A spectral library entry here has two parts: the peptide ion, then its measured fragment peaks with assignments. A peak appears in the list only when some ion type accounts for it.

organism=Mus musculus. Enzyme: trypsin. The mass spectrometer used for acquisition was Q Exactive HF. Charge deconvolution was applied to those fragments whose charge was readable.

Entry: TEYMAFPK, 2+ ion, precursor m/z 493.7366
Masse 70.065 Int. 1000 = Imm-P / Masse 74.060 Int. 356 = a1 / Masse 84.044 Int. 184 = Imm-E-H2O / Masse 84.081 Int. 252 = Imm-K-NH3 / Masse 104.053 Int. 360 = Imm-M / Masse 120.080 Int. 206 = Imm-F / Masse 129.102 Int. 528 = y1-H2O / Masse 130.086 Int. 202 = y1-NH3 /
Masse 136.076 Int. 506 = Imm-Y / Masse 147.112 Int. 231 = y1 / Masse 203.102 Int. 990 = a2 / Masse 226.154 Int. 171 = y2-H2O / Masse 231.096 Int. 525 = b2 / Masse 244.165 Int. 898 = y2 / Masse 366.147 Int. 236 = int(YMA) / Masse 391.234 Int. 140 = y3 /
Masse 756.376 Int. 137 = y6
Est. probability: 98%

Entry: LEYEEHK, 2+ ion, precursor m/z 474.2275
Masse 84.044 Int. 74 = Imm-E-H2O / Masse 84.081 Int. 240 = Imm-K-NH3 / Masse 86.096 Int. 1000 = Imm-L/I / Masse 102.055 Int. 140 = Imm-E / Masse 110.071 Int. 203 = Imm-H / Masse 129.102 Int. 414 = y1-H2O / Masse 130.086 Int. 115 = y1-NH3 / Masse 136.075 Int. 92 = Imm-Y /
Masse 147.112 Int. 465 = y1 / Masse 215.138 Int. 417 = a2 / Masse 243.132 Int. 134 = b2 / Masse 266.161 Int. 73 = y2-H2O / Masse 284.172 Int. 134 = y2 / Masse 705.318 Int. 80 = y5
Est. probability: 90%